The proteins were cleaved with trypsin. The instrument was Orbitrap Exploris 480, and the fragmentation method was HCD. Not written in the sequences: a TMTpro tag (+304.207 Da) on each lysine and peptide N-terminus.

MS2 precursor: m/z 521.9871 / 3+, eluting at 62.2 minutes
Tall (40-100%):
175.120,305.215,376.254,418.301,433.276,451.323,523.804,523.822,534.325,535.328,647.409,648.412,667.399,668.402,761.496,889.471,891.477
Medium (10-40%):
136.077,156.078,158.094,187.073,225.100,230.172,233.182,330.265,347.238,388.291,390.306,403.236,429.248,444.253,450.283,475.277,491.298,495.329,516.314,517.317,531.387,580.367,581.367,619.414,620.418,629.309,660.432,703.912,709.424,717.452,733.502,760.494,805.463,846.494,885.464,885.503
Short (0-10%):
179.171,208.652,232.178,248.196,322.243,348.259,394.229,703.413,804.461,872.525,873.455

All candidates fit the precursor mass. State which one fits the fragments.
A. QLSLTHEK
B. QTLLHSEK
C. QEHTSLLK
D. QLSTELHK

Final answer: B, QTLLHSEK.

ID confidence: 99%
Fragment ions: intact tag (305.215), b(1) (433.276), y(1) (451.323), parent-NH3 3+ (516.314), b(2) (534.325), y(2) (580.367), a(3) (619.414), b(3) (647.409), y(3) (667.399), b(4) (760.494), y(4) (804.461)